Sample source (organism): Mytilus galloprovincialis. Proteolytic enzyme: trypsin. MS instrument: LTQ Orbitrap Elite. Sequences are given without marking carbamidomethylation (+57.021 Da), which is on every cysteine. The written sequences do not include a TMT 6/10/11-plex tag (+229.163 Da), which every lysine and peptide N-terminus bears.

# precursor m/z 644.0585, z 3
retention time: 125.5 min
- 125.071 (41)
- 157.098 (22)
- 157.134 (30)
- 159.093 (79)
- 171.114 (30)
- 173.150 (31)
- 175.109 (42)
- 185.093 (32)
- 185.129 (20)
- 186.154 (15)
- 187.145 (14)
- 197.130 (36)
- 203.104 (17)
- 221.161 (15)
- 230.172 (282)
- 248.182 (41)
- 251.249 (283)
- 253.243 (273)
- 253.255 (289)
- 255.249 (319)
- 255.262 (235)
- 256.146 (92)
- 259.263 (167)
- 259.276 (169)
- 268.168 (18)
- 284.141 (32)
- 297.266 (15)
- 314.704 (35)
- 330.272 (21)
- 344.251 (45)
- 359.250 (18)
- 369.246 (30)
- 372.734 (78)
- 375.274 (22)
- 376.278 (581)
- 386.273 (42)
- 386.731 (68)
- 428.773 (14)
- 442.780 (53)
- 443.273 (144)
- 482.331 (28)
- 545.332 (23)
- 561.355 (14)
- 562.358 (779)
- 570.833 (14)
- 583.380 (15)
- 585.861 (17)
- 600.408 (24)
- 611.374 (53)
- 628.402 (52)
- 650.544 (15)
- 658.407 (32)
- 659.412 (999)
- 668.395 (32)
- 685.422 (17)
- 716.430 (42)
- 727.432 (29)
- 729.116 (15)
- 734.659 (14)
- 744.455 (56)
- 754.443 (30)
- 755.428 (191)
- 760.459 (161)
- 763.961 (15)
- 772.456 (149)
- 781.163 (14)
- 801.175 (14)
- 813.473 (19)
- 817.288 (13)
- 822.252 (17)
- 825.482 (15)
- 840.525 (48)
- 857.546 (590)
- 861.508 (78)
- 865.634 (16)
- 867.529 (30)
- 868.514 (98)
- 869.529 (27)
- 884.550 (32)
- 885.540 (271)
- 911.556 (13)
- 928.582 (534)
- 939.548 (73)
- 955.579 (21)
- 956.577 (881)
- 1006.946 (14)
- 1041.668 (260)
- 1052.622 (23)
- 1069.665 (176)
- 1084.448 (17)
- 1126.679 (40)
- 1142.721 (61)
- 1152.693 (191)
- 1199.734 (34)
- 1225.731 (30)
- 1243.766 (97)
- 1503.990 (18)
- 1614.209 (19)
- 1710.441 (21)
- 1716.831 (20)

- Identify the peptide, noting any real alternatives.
  RIEGSLALTTPWK
Estimated confidence: 0.99

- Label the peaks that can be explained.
  157.134 is int. LA-CO, 159.093 is immonium W, 175.109 is int. TT-CO, 185.093 is int. TT-H2O, 185.129 is int. LA, 203.104 is int. TT, 230.172 is cleaved tag, 256.146 is int. PW-CO, 284.141 is int. PW, 314.704 is b3++, 359.250 is y1-NH3+, 376.278 is y1+, 386.273 is b1+, 386.731 is b5++, 443.273 is b6++, 482.331 is b2-NH3+, 545.332 is y2-NH3+, 562.358 is y2+, 585.861 is b9++, 600.408 is a3+, 611.374 is b3-NH3+, 628.402 is b3+, 659.412 is y3+, 668.395 is b4-NH3+, 685.422 is b4+, 754.443 is b5-H2O+, 755.428 is b5-NH3+, 760.459 is y4+, 772.456 is b5+, 857.546 is a6+, 861.508 is y5+, 867.529 is b6-H2O+, 868.514 is b6-NH3+, 885.540 is b6+, 928.582 is a7+, 939.548 is b7-NH3+, 956.577 is b7+, 1041.668 is a8+, 1069.665 is b8+, 1152.693 is b9-H2O+

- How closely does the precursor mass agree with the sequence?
  Calc. m/z 644.0557, error +4.3 ppm.

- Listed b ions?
  b1, b3, b4, b5, b6, b7, b8 and b9.

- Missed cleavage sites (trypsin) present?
  Missed after R1; count 1.